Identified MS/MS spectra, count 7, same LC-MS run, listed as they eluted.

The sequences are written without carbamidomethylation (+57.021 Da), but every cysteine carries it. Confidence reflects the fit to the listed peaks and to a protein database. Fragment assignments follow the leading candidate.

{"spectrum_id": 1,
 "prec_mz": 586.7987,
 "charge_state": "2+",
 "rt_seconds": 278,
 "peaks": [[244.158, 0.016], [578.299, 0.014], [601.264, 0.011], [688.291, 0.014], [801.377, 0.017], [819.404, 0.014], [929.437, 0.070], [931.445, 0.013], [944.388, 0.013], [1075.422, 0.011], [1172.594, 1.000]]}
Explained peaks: 601.264 (b5), 688.291 (b6 +S), 801.377 (b7 +L), 929.437 (b8 +Q), 1172.594 (prec)
Matches:
* READESLQPK [fairly confident]
Observed mass: 1171.583 Da; Residues the ladder does not order: R1-E5, P9-K10

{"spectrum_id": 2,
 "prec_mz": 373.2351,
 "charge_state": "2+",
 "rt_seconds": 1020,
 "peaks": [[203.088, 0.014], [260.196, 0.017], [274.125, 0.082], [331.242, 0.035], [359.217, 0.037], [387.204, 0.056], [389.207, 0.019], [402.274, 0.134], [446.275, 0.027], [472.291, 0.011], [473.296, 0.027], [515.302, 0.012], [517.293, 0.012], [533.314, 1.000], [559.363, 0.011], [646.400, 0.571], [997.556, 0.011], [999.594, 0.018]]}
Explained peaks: 260.196 (y2 +LK), 402.274 (y4 +AA), 533.314 (y5 +M), 646.400 (y6 +I), 387.204 (internal-IMAA)
Matches:
* VIMAALK [confident]
Observed mass: 744.456 Da; Residues the ladder does not order: L6-K7

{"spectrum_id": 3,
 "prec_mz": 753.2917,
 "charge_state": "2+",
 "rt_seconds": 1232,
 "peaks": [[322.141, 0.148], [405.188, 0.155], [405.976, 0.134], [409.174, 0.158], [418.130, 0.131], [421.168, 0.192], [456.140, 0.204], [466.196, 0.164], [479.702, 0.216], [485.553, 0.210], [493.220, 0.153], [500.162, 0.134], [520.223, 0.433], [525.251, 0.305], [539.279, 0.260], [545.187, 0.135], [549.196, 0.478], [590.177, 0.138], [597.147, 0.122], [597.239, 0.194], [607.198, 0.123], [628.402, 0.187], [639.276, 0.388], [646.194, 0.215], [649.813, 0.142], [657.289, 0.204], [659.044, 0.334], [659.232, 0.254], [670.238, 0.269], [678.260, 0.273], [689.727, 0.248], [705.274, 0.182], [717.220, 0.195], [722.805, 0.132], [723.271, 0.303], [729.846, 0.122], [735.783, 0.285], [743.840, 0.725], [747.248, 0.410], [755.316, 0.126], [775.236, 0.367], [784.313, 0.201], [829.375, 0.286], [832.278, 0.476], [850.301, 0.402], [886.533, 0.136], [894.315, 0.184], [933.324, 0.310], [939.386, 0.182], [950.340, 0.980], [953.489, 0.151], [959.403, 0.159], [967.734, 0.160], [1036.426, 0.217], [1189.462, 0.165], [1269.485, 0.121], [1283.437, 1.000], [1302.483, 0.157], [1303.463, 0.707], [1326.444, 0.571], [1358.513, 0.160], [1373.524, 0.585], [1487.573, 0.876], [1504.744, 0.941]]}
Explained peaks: 950.340 (y9), 1358.513 (y13), 322.141 (b3 +FSS), 409.174 (b4 +S), 657.289 (b6 +FT), 1302.483 (b12), 1373.524 (b13 +A), 659.232 (y6-18), 775.236 (y7-17), 639.276 (b6-18), 939.386 (b9-18)
Matches:
* FSSSFTGDQDDDAN [confident]
Observed mass: 1504.569 Da; Residues the ladder does not order: G7-D12

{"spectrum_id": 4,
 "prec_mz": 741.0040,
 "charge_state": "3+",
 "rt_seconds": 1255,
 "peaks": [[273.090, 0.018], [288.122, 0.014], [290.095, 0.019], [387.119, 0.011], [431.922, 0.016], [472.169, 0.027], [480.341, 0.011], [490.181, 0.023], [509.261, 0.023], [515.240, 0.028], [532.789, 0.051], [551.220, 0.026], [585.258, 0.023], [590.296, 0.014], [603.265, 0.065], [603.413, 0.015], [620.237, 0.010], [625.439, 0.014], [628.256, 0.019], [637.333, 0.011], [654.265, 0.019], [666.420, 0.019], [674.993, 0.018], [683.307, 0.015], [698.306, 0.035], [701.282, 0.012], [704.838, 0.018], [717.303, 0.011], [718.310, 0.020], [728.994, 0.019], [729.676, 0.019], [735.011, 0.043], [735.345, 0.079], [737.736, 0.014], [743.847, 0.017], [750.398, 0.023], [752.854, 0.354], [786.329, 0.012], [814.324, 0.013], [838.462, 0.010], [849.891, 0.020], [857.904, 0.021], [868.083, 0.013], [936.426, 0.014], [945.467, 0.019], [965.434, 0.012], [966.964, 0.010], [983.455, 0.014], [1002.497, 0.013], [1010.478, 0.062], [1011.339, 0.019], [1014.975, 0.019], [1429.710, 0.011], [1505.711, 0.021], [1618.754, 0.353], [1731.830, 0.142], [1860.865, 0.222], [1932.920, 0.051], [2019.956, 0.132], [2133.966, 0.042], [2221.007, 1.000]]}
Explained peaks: 752.854 (y13^2+), 1618.754 (y14 +N), 1731.830 (y15 +L), 1860.865 (y16 +E), 2133.966 (y19 +DSA), 290.095 (b3 +SDS), 490.181 (b5 +AE), 603.265 (b6 +L), 717.303 (b7 +N), 743.847 (y13-18^2+), 857.904 (y15-17^2+), 472.169 (b5-18), 585.258 (b6-18), 735.011 (prec-18^3+), 2221.007 (prec), 735.345 (prec-18^3+ isotope)
Matches:
* SDSAELNPNDDGKEEGFLQR [fairly confident]
Observed mass: 2219.990 Da; Residues the ladder does not order: D2-S3, P8-R20

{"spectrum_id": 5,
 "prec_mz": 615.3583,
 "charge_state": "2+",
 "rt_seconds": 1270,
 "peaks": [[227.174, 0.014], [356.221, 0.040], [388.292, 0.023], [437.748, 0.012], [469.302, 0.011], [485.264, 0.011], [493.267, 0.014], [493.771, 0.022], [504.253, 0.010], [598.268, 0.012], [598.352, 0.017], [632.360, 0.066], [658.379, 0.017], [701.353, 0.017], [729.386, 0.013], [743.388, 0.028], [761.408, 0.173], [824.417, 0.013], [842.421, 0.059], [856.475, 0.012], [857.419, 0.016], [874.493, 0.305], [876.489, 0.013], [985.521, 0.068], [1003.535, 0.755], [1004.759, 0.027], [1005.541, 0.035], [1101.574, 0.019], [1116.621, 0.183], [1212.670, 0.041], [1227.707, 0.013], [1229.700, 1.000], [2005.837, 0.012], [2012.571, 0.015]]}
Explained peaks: 388.292 (y3 +LKK), 632.360 (y5 +ED), 761.408 (y6 +E), 874.493 (y7 +L), 437.748 (y7^2+), 1003.535 (y8 +E), 1116.621 (y9 +I), 227.174 (b2 +LI), 356.221 (b3 +E), 469.302 (b4 +L), 598.352 (b5 +E), 842.421 (b7 +ED), 743.388 (y6-18), 856.475 (y7-18), 985.521 (y8-18), 493.267 (y8-18^2+), 824.417 (b7-18), 1229.700 (prec), 485.264 (internal-IELE)
Matches:
* LIELEEDLKK [confident]
Observed mass: 1228.702 Da; Residues the ladder does not order: E6-D7, L8-K10

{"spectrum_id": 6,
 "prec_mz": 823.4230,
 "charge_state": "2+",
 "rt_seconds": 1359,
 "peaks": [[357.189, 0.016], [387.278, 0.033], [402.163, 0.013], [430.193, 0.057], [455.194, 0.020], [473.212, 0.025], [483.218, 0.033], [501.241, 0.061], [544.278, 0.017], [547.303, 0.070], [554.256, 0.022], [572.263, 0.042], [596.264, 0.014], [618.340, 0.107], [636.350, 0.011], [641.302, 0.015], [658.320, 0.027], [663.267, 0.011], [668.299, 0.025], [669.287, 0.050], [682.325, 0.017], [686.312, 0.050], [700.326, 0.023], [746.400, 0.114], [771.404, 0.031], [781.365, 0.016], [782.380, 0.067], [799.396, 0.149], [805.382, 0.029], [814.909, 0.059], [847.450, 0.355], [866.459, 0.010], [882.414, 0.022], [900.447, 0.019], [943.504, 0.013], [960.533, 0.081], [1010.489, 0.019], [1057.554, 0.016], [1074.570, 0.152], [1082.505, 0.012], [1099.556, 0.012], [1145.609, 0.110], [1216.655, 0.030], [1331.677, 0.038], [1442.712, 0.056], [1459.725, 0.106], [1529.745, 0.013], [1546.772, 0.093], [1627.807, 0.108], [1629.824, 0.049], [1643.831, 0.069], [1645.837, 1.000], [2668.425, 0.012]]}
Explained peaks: 387.278 (y3 +LVR), 547.303 (y4 +C), 618.340 (y5 +A), 746.400 (y6 +Q), 847.450 (y7 +T), 960.533 (y8 +I), 1074.570 (y9 +N), 1145.609 (y10 +A), 1216.655 (y11 +A), 1331.677 (y12 +D), 1459.725 (y13 +Q), 1546.772 (y14 +S), 430.193 (b4), 572.263 (b6 +AA), 686.312 (b7 +N), 799.396 (b8 +I), 900.447 (b9 +T), 1099.556 (b11 +QA), 943.504 (y8-17), 1057.554 (y9-17), 1442.712 (y13-17), 1529.745 (y14-17), 483.218 (b5-18), 554.256 (b6-18), 668.299 (b7-18), 669.287 (b7-17), 782.380 (b8-17), 1010.489 (b10-18), 1082.505 (b11-17), 544.278 (a6), 658.320 (a7), 771.404 (a8), 814.909 (prec-17^2+), 1645.837 (prec), 402.163 (internal-SQDA)
Matches:
* VSQDAANITQACLVR [confident]
Protein match: Large ribosomal subunit protein uL6 alpha-beta domain-containing protein (L914_13817, W2KPB4); Observed mass: 1644.831 Da; Residues the ladder does not order: L13-R15

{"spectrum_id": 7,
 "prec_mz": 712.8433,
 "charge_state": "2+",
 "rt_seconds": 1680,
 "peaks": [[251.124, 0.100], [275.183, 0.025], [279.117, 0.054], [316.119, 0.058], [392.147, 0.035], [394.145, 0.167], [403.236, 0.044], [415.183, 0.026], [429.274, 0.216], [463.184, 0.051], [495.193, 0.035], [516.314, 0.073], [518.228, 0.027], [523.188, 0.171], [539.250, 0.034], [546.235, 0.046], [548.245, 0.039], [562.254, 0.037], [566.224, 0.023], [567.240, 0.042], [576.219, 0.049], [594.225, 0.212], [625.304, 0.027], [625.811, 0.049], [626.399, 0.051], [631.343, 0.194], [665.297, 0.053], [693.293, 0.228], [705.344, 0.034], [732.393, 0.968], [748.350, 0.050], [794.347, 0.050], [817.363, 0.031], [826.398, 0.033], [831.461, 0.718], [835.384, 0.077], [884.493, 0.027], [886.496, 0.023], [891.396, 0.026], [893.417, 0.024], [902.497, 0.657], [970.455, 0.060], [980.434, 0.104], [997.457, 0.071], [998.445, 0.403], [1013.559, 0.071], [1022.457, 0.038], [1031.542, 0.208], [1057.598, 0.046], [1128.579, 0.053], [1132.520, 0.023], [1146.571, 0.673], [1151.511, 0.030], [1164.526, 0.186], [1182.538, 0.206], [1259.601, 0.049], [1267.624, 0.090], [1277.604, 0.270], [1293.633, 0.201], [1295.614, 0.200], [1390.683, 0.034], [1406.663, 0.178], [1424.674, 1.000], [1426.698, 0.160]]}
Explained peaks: 403.236 (y4), 516.314 (y5 +L), 631.343 (y6 +D), 732.393 (y7 +T), 831.461 (y8 +V), 902.497 (y9 +A), 1031.542 (y10 +E), 1146.571 (y11 +D), 1293.633 (y12 +F), 279.117 (b2 +MF), 394.145 (b3 +D), 523.188 (b4 +E), 594.225 (b5 +A), 693.293 (b6 +V), 794.347 (b7 +T), 1022.457 (b9 +DL), 884.493 (y9-18), 576.219 (b5-18), 251.124 (a2), 495.193 (a4), 665.297 (a6), 1424.674 (prec), 392.147 (internal-FDE), 415.183 (internal-DEAV), 463.184 (internal-FDEA)
Matches:
* MFDEAVTDLQAGK [confident]
Observed mass: 1423.672 Da; Residues the ladder does not order: Q10-K13

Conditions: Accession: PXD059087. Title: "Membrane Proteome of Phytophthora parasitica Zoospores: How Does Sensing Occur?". Source species: Phytophthora nicotianae. Conditions of this sample: material: zoospore flagella membrane fraction; time: zoospore stage; medium: V8 liquid medium, then 2% water agar for 7 days, zoospores released in water; extract: membrane-enriched (Mem-PER), SDS-PAGE gel band in-gel tryptic digest. Proteins were proteolysed with trypsin. The spectra were recorded on timsTOF Pro.